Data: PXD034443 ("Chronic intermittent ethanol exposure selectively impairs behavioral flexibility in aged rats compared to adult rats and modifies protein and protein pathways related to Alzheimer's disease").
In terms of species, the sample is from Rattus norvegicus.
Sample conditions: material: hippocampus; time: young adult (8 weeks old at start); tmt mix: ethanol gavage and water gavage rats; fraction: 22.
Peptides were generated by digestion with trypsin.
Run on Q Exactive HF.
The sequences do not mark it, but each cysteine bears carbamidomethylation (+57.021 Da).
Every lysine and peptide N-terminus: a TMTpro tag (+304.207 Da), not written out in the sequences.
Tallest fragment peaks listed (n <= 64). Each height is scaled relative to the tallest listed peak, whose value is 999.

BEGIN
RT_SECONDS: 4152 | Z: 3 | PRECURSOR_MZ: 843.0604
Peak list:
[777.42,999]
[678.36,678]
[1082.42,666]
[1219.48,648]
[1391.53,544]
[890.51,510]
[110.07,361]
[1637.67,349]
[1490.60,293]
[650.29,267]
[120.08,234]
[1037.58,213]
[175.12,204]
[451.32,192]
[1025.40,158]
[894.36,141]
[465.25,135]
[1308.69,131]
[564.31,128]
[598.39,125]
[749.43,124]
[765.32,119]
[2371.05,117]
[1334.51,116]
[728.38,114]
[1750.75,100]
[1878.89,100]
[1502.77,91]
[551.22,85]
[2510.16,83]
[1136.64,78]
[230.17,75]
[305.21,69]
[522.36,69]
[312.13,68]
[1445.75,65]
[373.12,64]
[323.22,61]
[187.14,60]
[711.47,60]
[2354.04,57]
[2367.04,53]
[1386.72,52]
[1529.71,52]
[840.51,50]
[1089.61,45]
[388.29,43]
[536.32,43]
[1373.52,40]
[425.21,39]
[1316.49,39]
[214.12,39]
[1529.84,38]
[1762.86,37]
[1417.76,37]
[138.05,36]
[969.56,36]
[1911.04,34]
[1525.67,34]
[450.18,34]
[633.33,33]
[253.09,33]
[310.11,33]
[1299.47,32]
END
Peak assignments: [(110.07, "imm H"), (120.08, "imm F"), (175.12, "y(1)"), (214.12, "internal VN"), (253.09, "internal DH"), (305.21, "tag ion"), (310.11, "internal GDH"), (450.18, "y(3)"), (465.25, "b(1)"), (536.32, "a(2)"), (551.22, "y(4)"), (564.31, "b(2)"), (650.29, "y(5)"), (678.36, "b(3)"), (749.43, "a(4)"), (765.32, "y(6)"), (777.42, "b(4)"), (890.51, "b(5)"), (894.36, "y(7)"), (1025.40, "y(8)"), (1037.58, "b(6)"), (1082.42, "y(9)"), (1136.64, "b(7)"), (1219.48, "y(10)"), (1308.69, "b(9)"), (1316.49, "y(11)-H2O"), (1334.51, "y(11)"), (1373.52, "y(12)-H2O"), (1391.53, "y(12)"), (1417.76, "a(10)"), (1445.75, "b(10)"), (1490.60, "y(13)"), (1502.77, "b(11)"), (1637.67, "y(14)"), (1750.75, "y(15)"), (1762.86, "b(13)")]
Possible sequences:
1) CVNVIFVGDHGMEDVTCDR (99%)
PTMs: only the fixed ones; Monoisotopic mass: 2526.1626 Da; Backbone bonds with an ion: 17 of 18; Taxon: Rattus norvegicus